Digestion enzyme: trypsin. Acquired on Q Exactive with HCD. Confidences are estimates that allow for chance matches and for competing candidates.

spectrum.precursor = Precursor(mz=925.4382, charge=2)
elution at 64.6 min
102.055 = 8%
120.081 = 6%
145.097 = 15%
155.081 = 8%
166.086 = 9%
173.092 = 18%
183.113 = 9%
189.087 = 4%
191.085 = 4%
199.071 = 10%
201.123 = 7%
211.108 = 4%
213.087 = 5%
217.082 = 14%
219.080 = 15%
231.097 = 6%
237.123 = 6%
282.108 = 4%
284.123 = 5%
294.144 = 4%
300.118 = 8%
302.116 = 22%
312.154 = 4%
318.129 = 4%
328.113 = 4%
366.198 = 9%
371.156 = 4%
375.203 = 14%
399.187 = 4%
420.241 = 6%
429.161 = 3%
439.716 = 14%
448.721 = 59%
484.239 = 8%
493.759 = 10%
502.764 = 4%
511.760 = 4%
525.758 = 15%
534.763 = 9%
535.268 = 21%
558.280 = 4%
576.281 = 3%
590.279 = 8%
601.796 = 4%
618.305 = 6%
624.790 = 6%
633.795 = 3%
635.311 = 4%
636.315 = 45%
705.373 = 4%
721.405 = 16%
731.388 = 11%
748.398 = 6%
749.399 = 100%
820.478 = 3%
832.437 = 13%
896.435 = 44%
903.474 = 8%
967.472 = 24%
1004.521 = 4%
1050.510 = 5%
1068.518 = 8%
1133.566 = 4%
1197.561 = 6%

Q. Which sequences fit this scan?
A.
1. [TMTpro]-DDTIM[Oxidation]ATESEVTAF (0.99)

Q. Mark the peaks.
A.
- immonium E, 102.055
- immonium F, 120.081
- int AT-CO, 145.097
- int AT-H2O, 155.081
- y1, 166.086
- int AT, 173.092
- int VT-H2O, 183.113
- int DT-CO, 189.087
- int M[Oxidation]A-CO, 191.085
- int DT-H2O, 199.071
- int VT, 201.123
- int TE-H2O, 213.087
- int DT, 217.082
- int M[Oxidation]A, 219.080
- int TE, 231.097
- y2, 237.123
- int TES-H2O, 300.118
- int TES, 318.129
- b1, 420.241
- b2, 535.268
- b3-H2O, 618.305
- b3, 636.315
- a4, 721.405
- b4-H2O, 731.388
- b4, 749.399
- b5-CH4SO, 832.437
- b5, 896.435
- b6-CH4SO, 903.474
- b6, 967.472
- b7-CH4SO, 1004.521
- b7-H2O, 1050.510
- b7, 1068.518
- b8-CH4SO, 1133.566
- b8, 1197.561

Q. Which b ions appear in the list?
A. b1, b2, b3, b4, b5, b6, b7 and b8.

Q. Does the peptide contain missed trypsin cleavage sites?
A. No site was missed.

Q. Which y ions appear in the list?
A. y1 and y2.

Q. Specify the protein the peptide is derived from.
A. Adenosine kinase (ADK, P55263), residues 286 to 299.